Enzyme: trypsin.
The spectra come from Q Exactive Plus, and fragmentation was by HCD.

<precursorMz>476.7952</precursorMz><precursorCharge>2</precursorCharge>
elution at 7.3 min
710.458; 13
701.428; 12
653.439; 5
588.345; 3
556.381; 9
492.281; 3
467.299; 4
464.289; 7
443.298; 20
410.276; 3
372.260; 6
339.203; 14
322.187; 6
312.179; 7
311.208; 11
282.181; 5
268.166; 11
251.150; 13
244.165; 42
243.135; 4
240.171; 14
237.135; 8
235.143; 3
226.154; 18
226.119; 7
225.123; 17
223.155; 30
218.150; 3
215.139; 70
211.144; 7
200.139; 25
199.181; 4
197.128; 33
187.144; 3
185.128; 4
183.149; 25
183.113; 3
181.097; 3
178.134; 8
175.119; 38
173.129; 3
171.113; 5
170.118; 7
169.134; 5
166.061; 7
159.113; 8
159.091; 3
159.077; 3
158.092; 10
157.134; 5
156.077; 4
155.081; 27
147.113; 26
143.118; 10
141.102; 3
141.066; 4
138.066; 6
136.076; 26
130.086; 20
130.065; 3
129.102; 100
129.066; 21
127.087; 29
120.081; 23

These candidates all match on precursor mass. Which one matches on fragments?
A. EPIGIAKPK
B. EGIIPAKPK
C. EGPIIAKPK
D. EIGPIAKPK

D, sequence EIGPIAKPK. A count of matched b and y ions gives 5 for A, 5 for B, 5 for C and 8 for D.

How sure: firm
Fragment annotation:
y1-H2O: 129.10
y1-NH3: 130.09
y1: 147.11
a2: 215.14
b2-H2O: 225.12
y2-H2O: 226.15
b2: 243.14
y2: 244.17
int. IGP: 268.17
int. PIA: 282.18
int. GPIA: 339.20
y3: 372.26
int. PIAK: 410.28
y4: 443.30
b5-H2O: 492.28
y5: 556.38
y6: 653.44
y7: 710.46